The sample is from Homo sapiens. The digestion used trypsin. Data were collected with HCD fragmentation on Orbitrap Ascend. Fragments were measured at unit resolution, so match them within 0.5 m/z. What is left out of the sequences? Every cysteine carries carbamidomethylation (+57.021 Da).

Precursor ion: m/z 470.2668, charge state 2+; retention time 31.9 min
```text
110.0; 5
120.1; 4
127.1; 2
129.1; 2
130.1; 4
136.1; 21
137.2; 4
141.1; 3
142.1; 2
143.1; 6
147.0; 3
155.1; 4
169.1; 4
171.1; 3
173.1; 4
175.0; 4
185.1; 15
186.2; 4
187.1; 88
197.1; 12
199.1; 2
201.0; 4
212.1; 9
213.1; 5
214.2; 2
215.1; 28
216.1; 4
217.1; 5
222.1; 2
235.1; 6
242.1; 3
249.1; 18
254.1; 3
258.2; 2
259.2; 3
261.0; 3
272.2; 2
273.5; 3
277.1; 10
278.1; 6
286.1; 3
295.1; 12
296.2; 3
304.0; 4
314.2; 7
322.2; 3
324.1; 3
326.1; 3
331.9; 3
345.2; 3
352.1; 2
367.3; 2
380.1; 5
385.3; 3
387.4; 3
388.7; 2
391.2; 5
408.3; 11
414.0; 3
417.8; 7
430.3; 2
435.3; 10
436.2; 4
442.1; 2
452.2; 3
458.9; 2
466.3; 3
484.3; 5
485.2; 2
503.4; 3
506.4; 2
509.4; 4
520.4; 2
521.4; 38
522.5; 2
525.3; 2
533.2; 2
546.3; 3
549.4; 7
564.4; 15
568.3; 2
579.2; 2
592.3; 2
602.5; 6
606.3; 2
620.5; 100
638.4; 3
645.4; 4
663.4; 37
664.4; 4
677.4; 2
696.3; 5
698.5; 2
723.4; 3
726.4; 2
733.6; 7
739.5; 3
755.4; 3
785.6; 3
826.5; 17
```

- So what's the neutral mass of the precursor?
  938.519 Da, which is the difference m/z − 1.00728 multiplied by 2.

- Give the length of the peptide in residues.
  Number of residues: 7.

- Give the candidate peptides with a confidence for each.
  1. LYVELHR(+10): confident

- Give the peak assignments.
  {"immonium H": 110.0, "immonium Y": 136.1, "y1": 185.1, "a2": 249.1, "b2-H2O": 259.2, "b2": 277.1, "y2": 322.2, "y3": 435.3, "y3 13C": 436.2, "y4-H2O": 546.3, "y4": 564.4, "y5-H2O": 645.4, "y5": 663.4, "y5 13C": 664.4, "b6": 755.4, "y6": 826.5}

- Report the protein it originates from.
  UBX domain-containing protein 1 (UBXN1, Q04323), residues 241 to 247.

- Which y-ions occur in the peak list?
  y1, y2, y3, y4, y5 and y6.